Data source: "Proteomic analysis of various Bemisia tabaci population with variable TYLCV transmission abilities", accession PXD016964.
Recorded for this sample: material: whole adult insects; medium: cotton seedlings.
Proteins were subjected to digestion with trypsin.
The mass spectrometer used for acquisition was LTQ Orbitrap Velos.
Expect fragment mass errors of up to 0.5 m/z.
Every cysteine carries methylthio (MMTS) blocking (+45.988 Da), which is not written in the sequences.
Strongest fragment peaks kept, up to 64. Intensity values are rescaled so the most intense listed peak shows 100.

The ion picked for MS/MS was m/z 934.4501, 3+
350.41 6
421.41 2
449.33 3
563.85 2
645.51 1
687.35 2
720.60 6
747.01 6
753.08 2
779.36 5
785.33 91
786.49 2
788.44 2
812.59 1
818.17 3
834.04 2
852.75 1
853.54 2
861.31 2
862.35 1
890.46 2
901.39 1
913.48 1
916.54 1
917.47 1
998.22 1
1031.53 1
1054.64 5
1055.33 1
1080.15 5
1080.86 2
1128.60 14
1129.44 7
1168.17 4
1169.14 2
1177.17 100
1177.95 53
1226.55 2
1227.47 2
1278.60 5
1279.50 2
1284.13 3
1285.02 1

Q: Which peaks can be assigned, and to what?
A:
687.35,y6
1227.47,y10
1080.15,y18++
720.60,y18+++
1128.60,y19++
1177.17,y20++
785.33,y20+++
818.17,y21+++
1284.13,y22++
350.41,b3
449.33,b4
1278.60,b22++
1168.17,y20-H2O++

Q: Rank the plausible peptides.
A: SFDVPPPPMEPDHKYYDVIVNDAR, probability 0.99